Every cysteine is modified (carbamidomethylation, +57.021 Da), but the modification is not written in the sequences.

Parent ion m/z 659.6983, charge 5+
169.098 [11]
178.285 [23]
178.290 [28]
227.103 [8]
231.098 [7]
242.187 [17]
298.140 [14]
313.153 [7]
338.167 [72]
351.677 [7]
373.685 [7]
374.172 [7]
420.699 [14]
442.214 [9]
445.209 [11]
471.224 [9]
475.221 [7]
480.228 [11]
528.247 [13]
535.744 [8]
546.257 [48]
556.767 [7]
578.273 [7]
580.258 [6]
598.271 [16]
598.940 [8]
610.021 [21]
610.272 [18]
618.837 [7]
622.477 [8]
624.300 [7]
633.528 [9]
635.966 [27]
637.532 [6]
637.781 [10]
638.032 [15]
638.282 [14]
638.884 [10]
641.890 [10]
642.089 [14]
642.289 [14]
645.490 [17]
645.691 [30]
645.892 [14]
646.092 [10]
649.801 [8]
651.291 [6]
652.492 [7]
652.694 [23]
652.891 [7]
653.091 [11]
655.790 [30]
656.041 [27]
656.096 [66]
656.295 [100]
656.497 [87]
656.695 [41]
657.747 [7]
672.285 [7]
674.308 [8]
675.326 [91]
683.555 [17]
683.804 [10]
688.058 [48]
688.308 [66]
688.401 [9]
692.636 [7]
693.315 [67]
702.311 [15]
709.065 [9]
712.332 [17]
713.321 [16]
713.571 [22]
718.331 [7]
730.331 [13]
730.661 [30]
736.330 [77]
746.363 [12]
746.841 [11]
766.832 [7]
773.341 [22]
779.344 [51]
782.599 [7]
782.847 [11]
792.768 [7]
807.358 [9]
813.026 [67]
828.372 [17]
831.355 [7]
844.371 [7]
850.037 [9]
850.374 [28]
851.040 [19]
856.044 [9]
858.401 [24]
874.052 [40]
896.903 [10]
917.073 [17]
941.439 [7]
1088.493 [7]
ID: APEFTPSQTEEGDLHYGHGEAGTHAPGMSQR
Certainty: 0.99
Next best: none
Mods: none
Chemical formula: C139H204N42O50S
Calculated monoisotopic mass: 3293.4432 Da
Precursor error: +3.6 ppm
Share of listed intensity explained: 61%
Bonds covered: 21 of 30
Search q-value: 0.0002
Taxon: Escherichia coli
Neutral mass: 3293.455 Da
Stretches of unproven order: P6-Q8, G19-E20, A21-T23, G27-R31
Marked peaks: 169.098 [b2]; 227.103 [internal-PE]; 231.098 [internal-TE]; 298.140 [b3]; 313.153 [internal-PSQ]; 338.167 [y6^2]; 373.685 [y7^2]; 374.172 [internal-PEF]; 442.214 [y8^2]; 445.209 [b4]; 475.221 [internal-PEFT]; 528.247 [b5-18]; 546.257 [b5]; 556.767 [y11^2]; 578.273 [y5]; 598.271 [y17^3]; 635.966 [y18^3]; 645.490 [y30^5]; 645.691 [y30^5 iso1]; 645.892 [y30^5 iso2]; 646.092 [y30^5 iso3]; 649.801 [y13^2]; 656.096 [precursor-18^5]; 656.295 [precursor-17^5]; 656.497 [precursor-17^5 iso1]; 656.695 [precursor-17^5 iso2]; 672.285 [internal-PSQTEE]; 674.308 [y19^3]; 675.326 [y6]; 693.315 [y20^3]; 712.332 [b7-18]; 718.331 [y14^2]; 736.330 [y21^3]; 746.363 [y7]; 746.841 [y15^2]; 779.344 [y22^3]; 813.026 [y23^3]; 828.372 [y16^2]; 850.374 [b24^3]; 858.401 [b8]; 874.052 [b25^3]; 896.903 [y17^2]; 917.073 [y26^3]; 941.439 [b9-18]; 1088.493 [b10]

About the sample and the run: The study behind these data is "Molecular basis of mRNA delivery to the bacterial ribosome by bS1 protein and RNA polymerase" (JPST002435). Sample species: Escherichia coli. Conditions of this sample: fraction: peptide SEC fraction 6. The proteins had been digested by trypsin. Fragmentation: HCD; instrument: Orbitrap Fusion Lumos.